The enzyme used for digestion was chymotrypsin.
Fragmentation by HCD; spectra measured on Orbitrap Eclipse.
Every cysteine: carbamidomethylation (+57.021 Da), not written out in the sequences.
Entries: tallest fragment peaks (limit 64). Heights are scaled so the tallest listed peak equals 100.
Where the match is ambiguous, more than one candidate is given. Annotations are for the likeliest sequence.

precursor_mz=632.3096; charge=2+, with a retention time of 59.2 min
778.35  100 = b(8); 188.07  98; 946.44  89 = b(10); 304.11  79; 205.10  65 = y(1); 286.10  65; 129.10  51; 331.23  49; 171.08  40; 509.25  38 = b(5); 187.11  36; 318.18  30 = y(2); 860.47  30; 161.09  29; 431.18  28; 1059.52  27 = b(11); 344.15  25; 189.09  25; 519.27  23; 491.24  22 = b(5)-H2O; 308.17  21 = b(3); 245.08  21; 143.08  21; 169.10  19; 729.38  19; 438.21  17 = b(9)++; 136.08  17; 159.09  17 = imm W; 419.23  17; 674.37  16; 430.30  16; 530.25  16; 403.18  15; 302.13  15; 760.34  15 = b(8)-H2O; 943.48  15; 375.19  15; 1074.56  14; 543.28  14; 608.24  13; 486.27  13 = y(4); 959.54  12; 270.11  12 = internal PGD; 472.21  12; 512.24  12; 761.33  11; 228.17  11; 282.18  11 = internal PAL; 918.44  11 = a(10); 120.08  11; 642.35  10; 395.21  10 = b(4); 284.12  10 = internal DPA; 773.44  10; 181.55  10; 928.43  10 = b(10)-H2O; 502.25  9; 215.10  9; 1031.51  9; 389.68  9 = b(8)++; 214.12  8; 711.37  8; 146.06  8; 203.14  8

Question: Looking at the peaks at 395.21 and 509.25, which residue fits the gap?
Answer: The distance between the peaks is 114.04, which fits the residue mass of asparagine (N), 114.04.

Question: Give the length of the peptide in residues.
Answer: Peptide length = 12 residues.

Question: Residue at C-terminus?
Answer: Tryptophan, i.e. W.

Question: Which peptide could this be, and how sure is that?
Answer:
  AVHSNPGDPALW (prob. 0.99)

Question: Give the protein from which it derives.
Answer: Superkiller complex protein 3 (SKIC3, Q6PGP7), residues 1185 to 1196.